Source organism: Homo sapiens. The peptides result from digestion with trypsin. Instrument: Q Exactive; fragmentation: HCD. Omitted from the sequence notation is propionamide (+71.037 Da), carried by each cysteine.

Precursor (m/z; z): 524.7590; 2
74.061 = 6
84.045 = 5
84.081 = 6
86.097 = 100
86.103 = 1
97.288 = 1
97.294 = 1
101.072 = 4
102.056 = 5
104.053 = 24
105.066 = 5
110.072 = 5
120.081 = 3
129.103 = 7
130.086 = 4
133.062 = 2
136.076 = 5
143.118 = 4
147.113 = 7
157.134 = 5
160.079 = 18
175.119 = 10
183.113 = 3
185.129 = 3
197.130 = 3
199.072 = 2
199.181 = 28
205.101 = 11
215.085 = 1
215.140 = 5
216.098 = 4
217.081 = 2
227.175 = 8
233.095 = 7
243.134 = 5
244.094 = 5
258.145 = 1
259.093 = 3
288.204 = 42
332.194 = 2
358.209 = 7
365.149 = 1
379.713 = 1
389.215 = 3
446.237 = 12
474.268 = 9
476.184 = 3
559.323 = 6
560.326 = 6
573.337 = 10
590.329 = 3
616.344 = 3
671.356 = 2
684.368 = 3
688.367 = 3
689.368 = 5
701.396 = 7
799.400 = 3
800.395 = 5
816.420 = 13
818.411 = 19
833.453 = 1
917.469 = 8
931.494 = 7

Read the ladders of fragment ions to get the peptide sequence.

The precursor is at m/z 524.7590, its charge is 2+, and its neutral mass is 1047.503 Da.

The y ions, taken from the C-terminus, build up from water plus a proton (19.018):
y1 175.119: +156.101 = R
y2 288.204: +113.085 = L/I
y? 474.268: +186.064 = a gap that fits W, or A + D, or E + G (order open)
y? 573.337: +99.069 = V
y? 701.396: +128.059 = Q
y? 816.420: +115.024 = D
y? 917.469: +101.049 = T
Final y -> MH+: 131.04 = M

b ladder as read from the N-terminus, with a proton (1.007) as the base:
b2 233.095: +232.088 = a gap that fits M + T (order open)
b4 476.184: +243.089 = a gap that fits D + Q, or E + N, or G + W (order open)

These steps get as far as MTDQV{186.064}LR, leaving the gaps open. Read L as L or I.

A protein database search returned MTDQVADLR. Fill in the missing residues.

Gap 186.064 -> AD (186.064)
The whole peptide comes to 1047.502 Da, against 1047.503 measured.

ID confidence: 0.99
Interpreted peaks:
imm T: 74.061
imm Q-NH3: 84.045
imm L/I: 86.097
imm Q: 101.072
imm M: 104.053
y1: 175.119
TD-H2O internal: 199.072
a2: 205.101
b2-H2O: 215.085
DQ-CO internal: 216.098
TD internal: 217.081
b2: 233.095
DQ internal: 244.094
y2: 288.204
y4: 474.268
b4: 476.184
y5: 573.337
y6-NH3: 684.368
y6: 701.396
y7-NH3: 799.400
y7: 816.420
y8: 917.469